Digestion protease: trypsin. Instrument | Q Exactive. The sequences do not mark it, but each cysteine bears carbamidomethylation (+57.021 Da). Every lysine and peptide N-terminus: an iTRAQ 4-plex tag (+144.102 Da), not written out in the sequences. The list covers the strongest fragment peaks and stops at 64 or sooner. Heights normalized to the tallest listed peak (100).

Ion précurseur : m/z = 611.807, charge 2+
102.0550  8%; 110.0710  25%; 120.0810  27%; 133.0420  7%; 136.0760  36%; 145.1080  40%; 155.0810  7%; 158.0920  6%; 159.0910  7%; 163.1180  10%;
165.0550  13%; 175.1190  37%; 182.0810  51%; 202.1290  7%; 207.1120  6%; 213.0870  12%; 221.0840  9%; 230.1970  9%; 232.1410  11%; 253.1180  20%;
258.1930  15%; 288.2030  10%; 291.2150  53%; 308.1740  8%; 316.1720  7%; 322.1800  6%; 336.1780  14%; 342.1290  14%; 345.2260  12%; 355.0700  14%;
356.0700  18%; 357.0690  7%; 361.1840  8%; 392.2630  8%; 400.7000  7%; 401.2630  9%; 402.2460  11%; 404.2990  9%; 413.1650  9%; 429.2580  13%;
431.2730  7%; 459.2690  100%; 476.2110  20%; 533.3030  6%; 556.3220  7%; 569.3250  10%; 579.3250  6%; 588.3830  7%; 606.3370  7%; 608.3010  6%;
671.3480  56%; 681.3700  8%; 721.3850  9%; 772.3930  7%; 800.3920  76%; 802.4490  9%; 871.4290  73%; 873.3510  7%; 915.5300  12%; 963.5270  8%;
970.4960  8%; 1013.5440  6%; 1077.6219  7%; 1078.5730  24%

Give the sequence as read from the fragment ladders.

The precursor ion at m/z 611.807 carries charge 2+, so its neutral mass is 1221.599 Da.

b ladder (N-terminus first), start = proton (1.007):
b1 232.1410: +231.1337 = S with the terminal +144.10
b2 345.2260: +113.0850 = L/I
b3 459.2690: +114.0430 = N
b4 556.3220: +97.0530 = P
b5 671.3480: +115.0260 = D
b6 800.3920: +129.0440 = E
b7 871.4290: +71.0370 = A
b8 970.4960: +99.0670 = V
Spacing between the final b ion and MH+ minus water: 234.10 = a gap that could be A + Y, or F + S, or H + P

Putting the steps together: SLNPDEAV{234.10}. This is not a full sequence. Any L could be I.

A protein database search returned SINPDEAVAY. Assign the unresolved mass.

The gap of 234.10 is AY, calculated 234.100.
The whole peptide comes to 1221.600 Da, against 1221.599 measured.

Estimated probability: 0.99
Fragment matches: 102.0550 immonium E; 136.0760 immonium Y; 145.1080 cleaved tag; 182.0810 y1; 213.0870 PD internal; 232.1410 b1; 253.1180 y2; 342.1290 PDE internal; 345.2260 b2; 413.1650 PDEA internal; 431.2730 a3; 459.2690 b3; 556.3220 b4; 671.3480 b5; 772.3930 a6; 800.3920 b6; 871.4290 b7; 970.4960 b8